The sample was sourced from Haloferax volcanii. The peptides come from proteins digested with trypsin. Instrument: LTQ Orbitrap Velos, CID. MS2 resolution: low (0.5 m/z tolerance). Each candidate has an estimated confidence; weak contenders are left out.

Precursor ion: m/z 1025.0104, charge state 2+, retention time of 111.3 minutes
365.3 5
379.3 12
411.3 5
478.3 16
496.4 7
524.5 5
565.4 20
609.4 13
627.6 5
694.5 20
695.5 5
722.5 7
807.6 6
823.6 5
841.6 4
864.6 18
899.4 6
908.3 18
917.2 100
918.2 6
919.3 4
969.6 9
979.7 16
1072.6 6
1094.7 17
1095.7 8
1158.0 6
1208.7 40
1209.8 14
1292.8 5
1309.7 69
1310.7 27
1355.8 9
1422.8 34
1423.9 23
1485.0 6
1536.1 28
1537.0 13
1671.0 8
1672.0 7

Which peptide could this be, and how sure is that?
SEPSILLTNDDGIESVGFR
ID confidence: 99%
Runners-up: none close

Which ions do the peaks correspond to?
917.2 [y17(2+)], 1309.7 [y12], 1208.7 [y11], 1422.8 [y13], 1536.1 [y14], 1310.7 [y12+i], 1423.9 [y13+i], 565.4 [y5], 694.5 [y6], 908.3 [y17-H2O(2+)], 864.6 [y8], 1094.7 [y10], 979.7 [y9], 478.3 [y4], 1209.8 [y11+i], 609.4 [b6-H2O], 1537.0 [y14+i], 379.3 [y3], 1355.8 [b13], 1671.0 [b16], 1095.7 [y10+i], 722.5 [b7-H2O], 1672.0 [b16+i], 496.4 [b5-H2O], 807.6 [y7], 1485.0 [b14], 1292.8 [y12-NH3], 695.5 [y6+i], 627.6 [b6], 823.6 [b8-H2O], 841.6 [b8]

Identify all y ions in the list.
y3, y4, y5, y6, y7, y8, y9, y10, y11, y12, y13, y14 and y17.

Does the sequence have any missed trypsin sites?
None were missed.